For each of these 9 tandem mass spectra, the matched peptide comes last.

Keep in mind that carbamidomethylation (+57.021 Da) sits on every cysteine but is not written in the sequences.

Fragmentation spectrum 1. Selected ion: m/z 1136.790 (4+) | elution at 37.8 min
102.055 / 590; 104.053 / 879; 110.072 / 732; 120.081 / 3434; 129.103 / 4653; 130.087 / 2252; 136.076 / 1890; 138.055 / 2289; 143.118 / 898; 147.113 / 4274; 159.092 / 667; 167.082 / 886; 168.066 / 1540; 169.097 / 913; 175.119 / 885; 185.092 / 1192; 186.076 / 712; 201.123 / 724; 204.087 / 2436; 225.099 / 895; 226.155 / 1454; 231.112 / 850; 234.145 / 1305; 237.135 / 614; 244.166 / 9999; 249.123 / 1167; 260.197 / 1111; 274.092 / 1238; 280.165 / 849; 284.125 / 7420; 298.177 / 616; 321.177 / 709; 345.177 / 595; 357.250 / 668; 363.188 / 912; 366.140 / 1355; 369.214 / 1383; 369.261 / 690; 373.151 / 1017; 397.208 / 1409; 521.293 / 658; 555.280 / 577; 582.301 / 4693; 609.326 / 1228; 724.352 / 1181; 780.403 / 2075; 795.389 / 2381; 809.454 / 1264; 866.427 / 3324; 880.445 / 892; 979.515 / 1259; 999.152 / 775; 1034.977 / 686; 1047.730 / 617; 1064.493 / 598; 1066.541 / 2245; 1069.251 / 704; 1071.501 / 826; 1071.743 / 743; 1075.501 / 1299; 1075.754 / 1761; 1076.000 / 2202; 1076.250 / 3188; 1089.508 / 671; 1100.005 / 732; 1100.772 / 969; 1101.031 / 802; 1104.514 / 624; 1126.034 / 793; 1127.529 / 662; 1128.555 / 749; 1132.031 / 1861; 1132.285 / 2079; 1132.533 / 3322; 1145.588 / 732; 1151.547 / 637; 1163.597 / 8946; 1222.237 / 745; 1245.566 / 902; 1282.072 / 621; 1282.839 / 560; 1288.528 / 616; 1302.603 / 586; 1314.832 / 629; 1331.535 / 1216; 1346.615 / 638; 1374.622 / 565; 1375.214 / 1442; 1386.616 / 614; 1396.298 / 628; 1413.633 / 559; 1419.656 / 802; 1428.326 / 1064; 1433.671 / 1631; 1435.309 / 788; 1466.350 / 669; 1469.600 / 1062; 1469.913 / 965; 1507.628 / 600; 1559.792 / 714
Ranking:
1. (ac)-LKECCEKPLLEKSHCIAEVENDEMPADLPSLAADFVESK [90%]
Fragment assignments:
E immonium: 102.055
M immonium: 104.053
H immonium: 110.072
F immonium: 120.081
y1-H2O: 129.103
y1-NH3: 130.087
y1: 147.113
y2: 234.145
internal LPS-H2O: 280.165
internal PAD: 284.125
internal LPS: 298.177
y3-H2O: 345.177
y3: 363.188
internal PSLA: 369.214
internal PADL: 397.208
internal PSLAAD: 555.280
y11^2: 582.301
y5: 609.326
y6: 724.352
y15^2: 780.403
y7: 795.389
y8: 866.427
y9: 979.515
y10: 1066.541
y20^2: 1089.508
b18-NH3^2: 1126.034
parent-H2O^4: 1132.285
parent-NH3^4: 1132.533
y11-H2O: 1145.588
y11: 1163.597
y15: 1559.792

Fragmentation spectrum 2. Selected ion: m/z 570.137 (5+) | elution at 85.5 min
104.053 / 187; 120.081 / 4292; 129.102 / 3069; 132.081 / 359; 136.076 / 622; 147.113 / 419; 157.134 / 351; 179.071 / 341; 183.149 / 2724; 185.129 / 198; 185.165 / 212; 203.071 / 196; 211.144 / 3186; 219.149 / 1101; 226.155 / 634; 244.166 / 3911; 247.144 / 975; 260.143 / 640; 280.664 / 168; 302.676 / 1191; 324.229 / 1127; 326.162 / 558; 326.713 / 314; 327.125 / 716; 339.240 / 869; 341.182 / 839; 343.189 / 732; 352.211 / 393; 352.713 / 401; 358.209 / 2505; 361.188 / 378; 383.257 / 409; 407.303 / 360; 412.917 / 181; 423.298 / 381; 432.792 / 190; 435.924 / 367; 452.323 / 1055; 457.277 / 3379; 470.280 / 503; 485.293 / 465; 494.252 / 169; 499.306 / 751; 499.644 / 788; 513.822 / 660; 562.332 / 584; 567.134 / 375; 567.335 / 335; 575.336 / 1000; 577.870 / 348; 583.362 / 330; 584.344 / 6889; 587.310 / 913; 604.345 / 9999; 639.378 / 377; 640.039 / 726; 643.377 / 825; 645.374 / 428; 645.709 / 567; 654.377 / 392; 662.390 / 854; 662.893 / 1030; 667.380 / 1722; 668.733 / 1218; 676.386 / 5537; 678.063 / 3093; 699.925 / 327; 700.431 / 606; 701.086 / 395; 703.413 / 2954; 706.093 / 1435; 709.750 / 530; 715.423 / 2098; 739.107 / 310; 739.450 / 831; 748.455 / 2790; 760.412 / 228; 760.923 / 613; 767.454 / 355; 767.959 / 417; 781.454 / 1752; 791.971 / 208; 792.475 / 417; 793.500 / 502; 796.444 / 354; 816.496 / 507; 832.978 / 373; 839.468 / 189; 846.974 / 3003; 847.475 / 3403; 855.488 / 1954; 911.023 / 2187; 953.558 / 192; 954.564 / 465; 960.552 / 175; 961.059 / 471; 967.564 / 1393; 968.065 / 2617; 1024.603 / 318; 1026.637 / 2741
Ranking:
1. WRPFIIRPTPSPLMKPLLVFVNPK [99%]
Fragment assignments:
M immonium: 104.053
F immonium: 120.081
y1-H2O: 129.102
y1: 147.113
internal PL-CO: 183.149
internal PL: 211.144
internal VF-CO: 219.149
y2-H2O: 226.155
y2: 244.166
internal VF: 247.144
internal MK: 260.143
y5^2: 302.676
internal PLL: 324.229
b2-NH3: 326.162
internal KPL: 339.240
y3-NH3: 341.182
b2: 343.189
y6^2: 352.211
y3: 358.209
internal FVN: 361.188
internal PLLV: 423.298
internal KPLL: 452.323
y4: 457.277
internal PLMK: 470.280
b7^2: 485.293
y13^3: 499.306
y13^3 13C: 499.644
y9^2: 513.822
internal PLMKP: 567.335
b9-H2O^2: 575.336
y10^2: 577.870
b9^2: 584.344
b4: 587.310
y5: 604.345
b16^3: 640.039
b11-H2O^2: 667.380
b11^2: 676.386
y12^2: 699.925
y6: 703.413
b18^3: 715.423
y13^2: 748.455
b13^2: 781.454
y14^2: 791.971
b6-NH3: 796.444
y7: 816.496
b14^2: 846.974
b14^2 13C: 847.475
b15^2: 911.023
y9: 1026.637

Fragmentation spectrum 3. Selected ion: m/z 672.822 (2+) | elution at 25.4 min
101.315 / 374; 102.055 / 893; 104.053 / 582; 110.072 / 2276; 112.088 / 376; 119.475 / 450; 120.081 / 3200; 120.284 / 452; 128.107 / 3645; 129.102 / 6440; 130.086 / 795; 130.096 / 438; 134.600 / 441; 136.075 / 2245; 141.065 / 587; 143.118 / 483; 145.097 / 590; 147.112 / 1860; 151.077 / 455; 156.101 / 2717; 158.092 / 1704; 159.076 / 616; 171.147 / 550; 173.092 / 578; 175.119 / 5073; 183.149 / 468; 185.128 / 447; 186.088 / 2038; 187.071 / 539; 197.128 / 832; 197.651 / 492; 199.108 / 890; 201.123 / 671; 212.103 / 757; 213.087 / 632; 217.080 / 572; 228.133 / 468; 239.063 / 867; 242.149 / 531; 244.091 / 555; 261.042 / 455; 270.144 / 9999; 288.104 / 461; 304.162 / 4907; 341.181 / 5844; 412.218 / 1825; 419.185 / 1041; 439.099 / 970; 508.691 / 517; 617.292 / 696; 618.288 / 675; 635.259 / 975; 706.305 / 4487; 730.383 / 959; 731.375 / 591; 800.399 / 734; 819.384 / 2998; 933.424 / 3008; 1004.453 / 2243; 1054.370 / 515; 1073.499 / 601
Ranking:
1. (ac)-INAANIATDDER [99%]
Fragment assignments:
E immonium: 102.055
R-NH3 immonium: 112.088
a1: 128.107
internal AT-CO: 145.097
b1: 156.101
y1-NH3: 158.092
internal AT: 173.092
y1: 175.119
internal IA: 185.128
internal NA: 186.088
internal TD: 217.080
internal NI: 228.133
a2: 242.149
b2: 270.144
y2: 304.162
b3: 341.181
b4: 412.218
y3: 419.185
y5: 635.259
y6: 706.305
y7: 819.384
y8: 933.424
y9: 1004.453

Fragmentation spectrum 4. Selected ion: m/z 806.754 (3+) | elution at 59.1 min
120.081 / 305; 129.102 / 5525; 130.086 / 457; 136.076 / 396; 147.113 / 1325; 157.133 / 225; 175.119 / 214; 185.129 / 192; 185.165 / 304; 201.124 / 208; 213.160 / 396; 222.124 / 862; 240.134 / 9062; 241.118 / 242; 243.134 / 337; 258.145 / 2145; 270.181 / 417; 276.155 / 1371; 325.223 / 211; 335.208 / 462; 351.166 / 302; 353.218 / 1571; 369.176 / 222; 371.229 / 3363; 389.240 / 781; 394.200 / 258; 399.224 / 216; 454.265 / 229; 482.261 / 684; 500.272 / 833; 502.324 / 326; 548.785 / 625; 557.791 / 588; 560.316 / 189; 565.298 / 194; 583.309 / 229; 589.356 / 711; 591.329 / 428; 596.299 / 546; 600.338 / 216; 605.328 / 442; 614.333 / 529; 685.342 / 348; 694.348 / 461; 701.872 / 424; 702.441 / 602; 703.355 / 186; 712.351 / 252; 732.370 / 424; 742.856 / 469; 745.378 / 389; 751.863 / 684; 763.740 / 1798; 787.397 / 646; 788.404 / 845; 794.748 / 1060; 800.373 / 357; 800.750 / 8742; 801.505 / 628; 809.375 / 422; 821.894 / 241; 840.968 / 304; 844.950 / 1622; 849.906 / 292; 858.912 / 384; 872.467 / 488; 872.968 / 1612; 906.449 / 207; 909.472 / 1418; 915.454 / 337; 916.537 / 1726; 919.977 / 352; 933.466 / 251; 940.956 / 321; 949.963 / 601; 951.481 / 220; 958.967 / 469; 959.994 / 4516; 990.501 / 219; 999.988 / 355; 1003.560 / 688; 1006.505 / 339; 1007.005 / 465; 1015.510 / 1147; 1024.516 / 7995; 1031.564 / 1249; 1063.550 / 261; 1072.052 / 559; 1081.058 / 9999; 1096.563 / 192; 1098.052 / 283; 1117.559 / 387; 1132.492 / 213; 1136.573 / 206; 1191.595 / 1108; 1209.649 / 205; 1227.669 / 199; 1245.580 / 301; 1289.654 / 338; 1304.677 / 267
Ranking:
1. EKIETELRDICN(deam)DVLSLLEK [99%]
Fragment assignments:
y1-H2O: 129.102
y1-NH3: 130.086
y1: 147.113
internal VL-CO: 185.165
internal LS: 201.124
internal VL: 213.160
b2-H2O: 240.134
b2-NH3: 241.118
internal IE: 243.134
b2: 258.145
y2: 276.155
b3-H2O: 353.218
b3: 371.229
y3: 389.240
b4-H2O: 482.261
b4: 500.272
y4: 502.324
b9-H2O^2: 548.785
b9^2: 557.791
b5-H2O: 583.309
y5: 589.356
y10^2: 596.299
b10-H2O^2: 605.328
b10^2: 614.333
b11-H2O^2: 685.342
b11^2: 694.348
y6: 702.441
b6-H2O: 712.351
b12-H2O^2: 742.856
b12^2: 751.863
y19^3: 763.740
y13^2: 788.404
b13-H2O^2: 800.373
parent-H2O^3: 800.750
y7: 801.505
b13^2: 809.375
y14^2: 844.950
b14-H2O^2: 849.906
b14^2: 858.912
b15-H2O^2: 906.449
y15^2: 909.472
b15^2: 915.454
y8: 916.537
b16-H2O^2: 949.963
y16-NH3^2: 951.481
b16^2: 958.967
y16^2: 959.994
b17-H2O^2: 1006.505
b17-NH3^2: 1007.005
b17^2: 1015.510
y17^2: 1024.516
y9: 1031.564
b18^2: 1072.052
y18^2: 1081.058
b9-H2O: 1096.563
b19^2: 1136.573
y10: 1191.595
b10-H2O: 1209.649
b10: 1227.669
y11: 1304.677

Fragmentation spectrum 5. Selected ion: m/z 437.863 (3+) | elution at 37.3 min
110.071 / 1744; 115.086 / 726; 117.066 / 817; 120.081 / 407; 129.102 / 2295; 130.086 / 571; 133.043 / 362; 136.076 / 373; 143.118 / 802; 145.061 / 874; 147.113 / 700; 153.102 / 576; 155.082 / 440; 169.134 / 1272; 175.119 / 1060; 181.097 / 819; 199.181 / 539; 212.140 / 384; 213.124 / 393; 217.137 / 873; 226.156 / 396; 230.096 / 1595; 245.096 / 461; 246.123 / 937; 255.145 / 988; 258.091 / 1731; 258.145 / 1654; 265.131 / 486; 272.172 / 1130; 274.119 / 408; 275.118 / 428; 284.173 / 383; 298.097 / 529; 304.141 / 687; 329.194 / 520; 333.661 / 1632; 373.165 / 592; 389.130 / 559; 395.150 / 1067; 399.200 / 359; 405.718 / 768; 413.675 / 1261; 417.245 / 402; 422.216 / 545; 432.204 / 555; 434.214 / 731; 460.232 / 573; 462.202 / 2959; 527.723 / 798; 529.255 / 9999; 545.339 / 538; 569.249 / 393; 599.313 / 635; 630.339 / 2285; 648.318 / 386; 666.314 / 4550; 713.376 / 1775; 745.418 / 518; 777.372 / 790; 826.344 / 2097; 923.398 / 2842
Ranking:
1. SGLMPCHPCPR [99%]
Fragment assignments:
H immonium: 110.071
a2: 117.066
C(cam) immonium: 133.043
b2: 145.061
y1: 175.119
internal PC-CO: 230.096
y2-NH3: 255.145
internal PC: 258.091
b3: 258.145
y4^2: 265.131
y2: 272.172
internal CH: 298.097
y5^2: 333.661
internal MPC: 389.130
internal PCH: 395.150
y6^2: 413.675
y3: 432.204
y7^2: 462.202
y8^2: 527.723
y4: 529.255
y5: 666.314
y6: 826.344
y7: 923.398

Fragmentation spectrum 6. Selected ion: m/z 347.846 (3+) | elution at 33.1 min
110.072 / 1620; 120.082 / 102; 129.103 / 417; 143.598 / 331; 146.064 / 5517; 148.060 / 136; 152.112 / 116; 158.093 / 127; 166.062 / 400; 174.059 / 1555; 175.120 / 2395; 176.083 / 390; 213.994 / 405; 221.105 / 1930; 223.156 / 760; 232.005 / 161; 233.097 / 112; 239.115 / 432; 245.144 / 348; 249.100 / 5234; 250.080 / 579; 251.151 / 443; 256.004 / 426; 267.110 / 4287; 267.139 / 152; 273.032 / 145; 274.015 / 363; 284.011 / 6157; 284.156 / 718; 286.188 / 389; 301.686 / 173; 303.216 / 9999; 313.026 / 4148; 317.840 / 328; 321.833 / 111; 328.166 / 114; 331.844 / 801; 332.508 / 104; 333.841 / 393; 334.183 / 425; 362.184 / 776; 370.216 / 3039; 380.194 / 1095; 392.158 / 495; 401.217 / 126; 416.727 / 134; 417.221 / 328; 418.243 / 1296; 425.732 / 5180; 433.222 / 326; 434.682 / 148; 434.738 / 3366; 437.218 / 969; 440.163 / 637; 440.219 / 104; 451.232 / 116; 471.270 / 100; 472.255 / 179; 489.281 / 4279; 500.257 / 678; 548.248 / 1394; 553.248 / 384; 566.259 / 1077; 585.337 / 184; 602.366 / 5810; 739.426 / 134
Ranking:
1. (ac)-MEHIADKR [99%]
Fragment assignments:
H immonium: 110.072
y2-NH3^2: 143.598
a1: 146.064
y2^2: 152.112
y1-NH3: 158.093
b1: 174.059
y1: 175.120
internal HI-CO: 223.156
internal EH-CO: 239.115
y4^2: 245.144
internal EH-H2O: 249.100
internal HI: 251.151
internal EH: 267.110
y2-NH3: 286.188
y5^2: 301.686
y2: 303.216
internal EHI-H2O: 362.184
y6^2: 370.216
internal EHI: 380.194
y3-NH3: 401.217
y3: 418.243
y7-H2O^2: 425.732
y7^2: 434.738
internal HIAD: 437.218
b3: 440.163
internal EHIA: 451.232
y4-H2O: 471.270
y4-NH3: 472.255
y4: 489.281
b4: 553.248
y5-NH3: 585.337
y5: 602.366
y6: 739.426

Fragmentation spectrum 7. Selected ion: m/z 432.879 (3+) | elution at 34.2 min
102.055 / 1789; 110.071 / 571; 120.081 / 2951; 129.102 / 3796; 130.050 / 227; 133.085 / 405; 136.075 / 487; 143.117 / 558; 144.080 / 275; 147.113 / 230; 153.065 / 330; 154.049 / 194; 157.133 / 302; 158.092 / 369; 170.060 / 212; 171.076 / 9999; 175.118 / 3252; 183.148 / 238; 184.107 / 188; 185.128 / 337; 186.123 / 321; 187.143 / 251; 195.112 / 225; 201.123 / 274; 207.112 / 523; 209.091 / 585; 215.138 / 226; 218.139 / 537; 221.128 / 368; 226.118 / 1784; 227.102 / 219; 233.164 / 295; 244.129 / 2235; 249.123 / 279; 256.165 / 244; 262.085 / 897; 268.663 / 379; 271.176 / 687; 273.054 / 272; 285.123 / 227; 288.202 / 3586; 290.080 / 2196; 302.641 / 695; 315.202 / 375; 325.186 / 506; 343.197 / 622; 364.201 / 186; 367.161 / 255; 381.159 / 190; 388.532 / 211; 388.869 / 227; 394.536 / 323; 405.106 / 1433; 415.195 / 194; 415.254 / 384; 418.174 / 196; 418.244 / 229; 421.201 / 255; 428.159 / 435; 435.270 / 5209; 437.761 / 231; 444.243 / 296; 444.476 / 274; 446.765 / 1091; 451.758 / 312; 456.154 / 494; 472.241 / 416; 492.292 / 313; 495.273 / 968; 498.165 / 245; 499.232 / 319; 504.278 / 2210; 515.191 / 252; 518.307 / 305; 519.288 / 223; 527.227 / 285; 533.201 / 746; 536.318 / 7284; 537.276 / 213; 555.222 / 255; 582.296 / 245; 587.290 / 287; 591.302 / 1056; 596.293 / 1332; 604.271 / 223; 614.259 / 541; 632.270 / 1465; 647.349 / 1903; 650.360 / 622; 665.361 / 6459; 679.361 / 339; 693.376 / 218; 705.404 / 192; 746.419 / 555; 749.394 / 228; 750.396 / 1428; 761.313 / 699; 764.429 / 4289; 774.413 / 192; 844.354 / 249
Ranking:
1. (carb)-DMDKVETFLR [99%]
Fragment assignments:
E immonium: 102.055
F immonium: 120.081
y1-NH3: 158.092
y1: 175.118
y3^2: 218.139
internal TF-CO: 221.128
internal DK: 244.129
internal TF: 249.123
a2: 262.085
y4^2: 268.663
y2-NH3: 271.176
y2: 288.202
b2: 290.080
internal DKV: 343.197
b6^2: 381.159
b3: 405.106
y3-NH3: 418.244
y3: 435.270
y7-H2O^2: 437.761
y7^2: 446.765
internal DKVE: 472.241
y8-H2O^2: 495.273
y8^2: 504.278
b4-H2O: 515.191
y4-H2O: 518.307
y4-NH3: 519.288
b4: 533.201
y4: 536.318
a5: 604.271
b5-H2O: 614.259
b5: 632.270
y5-H2O: 647.349
y5: 665.361
y6-H2O: 746.419
b6: 761.313
y6: 764.429
b7-H2O: 844.354

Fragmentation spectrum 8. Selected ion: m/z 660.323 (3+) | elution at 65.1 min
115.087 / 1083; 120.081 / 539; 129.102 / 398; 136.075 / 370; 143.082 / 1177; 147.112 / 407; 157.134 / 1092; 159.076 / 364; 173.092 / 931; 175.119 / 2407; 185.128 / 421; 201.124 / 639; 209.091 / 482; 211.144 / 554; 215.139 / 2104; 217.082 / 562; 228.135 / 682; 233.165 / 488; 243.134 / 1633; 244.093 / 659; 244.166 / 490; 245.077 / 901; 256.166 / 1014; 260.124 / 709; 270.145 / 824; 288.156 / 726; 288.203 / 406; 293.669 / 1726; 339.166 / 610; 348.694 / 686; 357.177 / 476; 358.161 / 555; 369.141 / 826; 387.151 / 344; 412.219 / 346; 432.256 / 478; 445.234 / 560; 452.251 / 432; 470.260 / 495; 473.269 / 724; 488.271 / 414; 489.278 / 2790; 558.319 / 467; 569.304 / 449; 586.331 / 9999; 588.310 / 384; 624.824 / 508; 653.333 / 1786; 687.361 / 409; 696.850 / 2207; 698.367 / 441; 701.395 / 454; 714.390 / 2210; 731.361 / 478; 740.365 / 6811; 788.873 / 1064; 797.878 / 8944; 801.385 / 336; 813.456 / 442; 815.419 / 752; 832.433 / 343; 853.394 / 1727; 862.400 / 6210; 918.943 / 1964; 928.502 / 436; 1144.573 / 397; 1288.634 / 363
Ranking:
1. AALEDSSGSSELQEIMRR [99%]
Fragment assignments:
a2: 115.087
b2: 143.082
internal AL-CO: 157.134
y1: 175.119
internal AL: 185.128
internal LE-CO: 215.139
internal SE: 217.082
internal LE: 243.134
internal ED: 245.077
b3: 256.166
internal LED: 358.161
y3-NH3: 445.234
y7^2: 473.269
y4-NH3: 558.319
y10^2: 624.824
y11^2: 653.333
y5-NH3: 687.361
y12^2: 696.850
y13-H2O^2: 731.361
y13^2: 740.365
y14-H2O^2: 788.873
y14^2: 797.878
y6-NH3: 815.419
y15-H2O^2: 853.394
y15^2: 862.400
y16^2: 918.943
y7-NH3: 928.502
y9-NH3: 1144.573
y11-NH3: 1288.634

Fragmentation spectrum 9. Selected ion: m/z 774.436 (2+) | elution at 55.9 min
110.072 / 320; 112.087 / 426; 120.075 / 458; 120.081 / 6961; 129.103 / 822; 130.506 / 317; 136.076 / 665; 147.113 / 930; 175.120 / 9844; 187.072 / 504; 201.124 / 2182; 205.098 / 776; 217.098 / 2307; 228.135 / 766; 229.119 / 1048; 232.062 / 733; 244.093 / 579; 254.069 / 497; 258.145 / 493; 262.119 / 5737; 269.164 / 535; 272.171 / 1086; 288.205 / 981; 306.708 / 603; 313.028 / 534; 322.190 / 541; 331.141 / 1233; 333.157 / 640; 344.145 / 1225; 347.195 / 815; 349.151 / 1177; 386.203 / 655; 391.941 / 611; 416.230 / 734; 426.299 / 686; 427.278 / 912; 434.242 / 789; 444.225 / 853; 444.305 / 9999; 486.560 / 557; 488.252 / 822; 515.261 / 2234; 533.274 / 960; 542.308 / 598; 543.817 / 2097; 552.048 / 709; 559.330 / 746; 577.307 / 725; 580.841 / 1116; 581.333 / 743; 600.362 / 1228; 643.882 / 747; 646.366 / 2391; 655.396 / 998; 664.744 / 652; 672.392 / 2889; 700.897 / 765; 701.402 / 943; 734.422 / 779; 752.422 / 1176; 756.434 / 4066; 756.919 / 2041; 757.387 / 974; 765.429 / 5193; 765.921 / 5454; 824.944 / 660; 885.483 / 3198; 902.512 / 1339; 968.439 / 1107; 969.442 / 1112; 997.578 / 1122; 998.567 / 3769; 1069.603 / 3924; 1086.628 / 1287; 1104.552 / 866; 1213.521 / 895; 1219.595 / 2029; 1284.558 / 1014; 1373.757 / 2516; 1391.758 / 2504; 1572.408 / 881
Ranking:
1. FGGSLALETLDLRR [99%]
Fragment assignments:
R-NH3 immonium: 112.087
F immonium: 120.081
y1: 175.120
internal SL: 201.124
b2: 205.098
internal LD: 229.119
internal GSL: 258.145
b3: 262.119
b4-H2O: 331.141
b4: 349.151
y3-NH3: 427.278
b5-H2O: 444.225
y3: 444.305
b6-H2O: 515.261
b6: 533.274
y4-NH3: 542.308
y9^2: 543.817
y4: 559.330
y10^2: 600.362
y11^2: 643.882
b7: 646.366
y5-NH3: 655.396
y12^2: 672.392
y13^2: 700.897
y13^2 13C: 701.402
y6-NH3: 756.434
b8-H2O: 757.387
parent-H2O^2: 765.429
parent-NH3^2: 765.921
y7-NH3: 885.483
y7: 902.512
y8-H2O: 997.578
y8-NH3: 998.567
y9-NH3: 1069.603
y9: 1086.628
b11: 1104.552
b13: 1373.757

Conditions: organism=Homo sapiens. Digest: trypsin. The technique used to fragment the peptides was HCD.